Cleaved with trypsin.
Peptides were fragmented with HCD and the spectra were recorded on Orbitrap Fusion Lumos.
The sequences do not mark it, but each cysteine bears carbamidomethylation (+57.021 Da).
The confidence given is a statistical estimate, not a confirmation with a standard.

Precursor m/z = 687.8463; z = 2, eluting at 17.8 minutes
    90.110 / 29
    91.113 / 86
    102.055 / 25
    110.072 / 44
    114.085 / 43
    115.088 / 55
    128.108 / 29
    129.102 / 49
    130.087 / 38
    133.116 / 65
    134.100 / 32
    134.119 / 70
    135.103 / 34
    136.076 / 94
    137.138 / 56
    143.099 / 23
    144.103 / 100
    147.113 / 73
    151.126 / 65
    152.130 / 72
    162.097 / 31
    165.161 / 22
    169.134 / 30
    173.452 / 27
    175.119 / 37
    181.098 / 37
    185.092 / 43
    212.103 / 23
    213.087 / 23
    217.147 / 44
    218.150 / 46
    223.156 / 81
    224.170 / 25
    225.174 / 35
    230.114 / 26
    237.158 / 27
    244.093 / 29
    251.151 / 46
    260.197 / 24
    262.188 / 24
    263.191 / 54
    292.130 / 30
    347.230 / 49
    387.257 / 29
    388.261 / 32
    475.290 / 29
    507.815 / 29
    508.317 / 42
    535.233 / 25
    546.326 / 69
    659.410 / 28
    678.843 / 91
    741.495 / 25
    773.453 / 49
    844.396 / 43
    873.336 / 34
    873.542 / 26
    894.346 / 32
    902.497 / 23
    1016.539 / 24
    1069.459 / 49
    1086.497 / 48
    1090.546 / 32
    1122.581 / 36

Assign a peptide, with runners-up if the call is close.
QTENENLAQSIK (prob. 99%)

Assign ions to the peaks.
immonium E: 102.06
y1-H2O: 129.10
y1-NH3: 130.09
y1: 147.11
b2-H2O: 212.10
b2-NH3: 213.09
b2: 230.11
y2: 260.20
y3: 347.23
y4: 475.29
y5: 546.33
y6: 659.41
precursor-H2O++: 678.84
y7: 773.45
y8: 902.50
y9: 1016.54